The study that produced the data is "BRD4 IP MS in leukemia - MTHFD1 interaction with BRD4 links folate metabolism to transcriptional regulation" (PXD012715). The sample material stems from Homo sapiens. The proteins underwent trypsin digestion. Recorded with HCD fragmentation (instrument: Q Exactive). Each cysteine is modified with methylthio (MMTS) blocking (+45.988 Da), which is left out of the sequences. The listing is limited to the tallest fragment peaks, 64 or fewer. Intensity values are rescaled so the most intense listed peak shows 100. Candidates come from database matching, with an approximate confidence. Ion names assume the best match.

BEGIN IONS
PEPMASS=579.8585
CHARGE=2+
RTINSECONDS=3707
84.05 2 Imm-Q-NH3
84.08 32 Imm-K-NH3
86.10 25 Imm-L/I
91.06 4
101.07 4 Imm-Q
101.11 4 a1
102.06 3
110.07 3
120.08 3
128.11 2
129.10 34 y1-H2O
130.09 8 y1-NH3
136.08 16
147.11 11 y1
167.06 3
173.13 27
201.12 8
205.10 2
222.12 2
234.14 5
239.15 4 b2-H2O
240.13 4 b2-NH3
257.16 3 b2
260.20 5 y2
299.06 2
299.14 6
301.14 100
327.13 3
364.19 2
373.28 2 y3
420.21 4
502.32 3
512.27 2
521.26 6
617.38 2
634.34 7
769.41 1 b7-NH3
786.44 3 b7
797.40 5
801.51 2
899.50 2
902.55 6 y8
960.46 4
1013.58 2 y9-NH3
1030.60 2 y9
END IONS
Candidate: KQISTLDILK [medium]
Measured neutral mass: 1157.702 Da